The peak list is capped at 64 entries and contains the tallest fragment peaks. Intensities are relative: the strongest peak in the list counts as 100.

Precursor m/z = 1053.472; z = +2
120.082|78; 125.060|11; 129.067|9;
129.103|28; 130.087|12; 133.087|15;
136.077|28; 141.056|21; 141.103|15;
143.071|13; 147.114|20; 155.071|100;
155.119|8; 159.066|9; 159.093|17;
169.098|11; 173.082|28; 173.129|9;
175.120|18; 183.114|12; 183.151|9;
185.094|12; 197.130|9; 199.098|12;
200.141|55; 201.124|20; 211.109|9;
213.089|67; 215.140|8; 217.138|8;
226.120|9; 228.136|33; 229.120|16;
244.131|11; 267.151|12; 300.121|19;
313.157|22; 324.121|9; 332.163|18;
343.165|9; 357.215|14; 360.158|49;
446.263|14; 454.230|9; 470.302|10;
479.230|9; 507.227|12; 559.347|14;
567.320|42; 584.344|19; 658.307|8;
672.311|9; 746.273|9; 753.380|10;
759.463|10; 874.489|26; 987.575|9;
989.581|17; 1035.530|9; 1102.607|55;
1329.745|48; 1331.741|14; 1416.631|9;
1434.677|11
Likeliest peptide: KDILNPDSSM[+15.9949]ETSPDFFF, 90%
Chemical formula: C94H136N20O33S; Intensity explained: 18%; Backbone bonds with an ion: 6 of 17; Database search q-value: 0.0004; Protein's organism: Homo sapiens; Observed mass: 2104.929 Da
Peak labels: immonium F at 120.082, b2-18 at 226.120, b2 at 244.131, y2 at 313.157, b3 at 357.215, b4 at 470.302, b5-17 at 567.320, b5 at 584.344, y5 at 672.311, b13-18 at 1416.631

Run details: Sample: Homo sapiens. Sample details: strain: Jurkat clone E6-1; material: cells; medium: RPMI-1640 with 10% FBS. The proteins were cleaved with trypsin. Mass spectrometer used: Q Exactive. Multiply charged fragments may be listed at their singly charged m/z, since the data were charge-deconvoluted.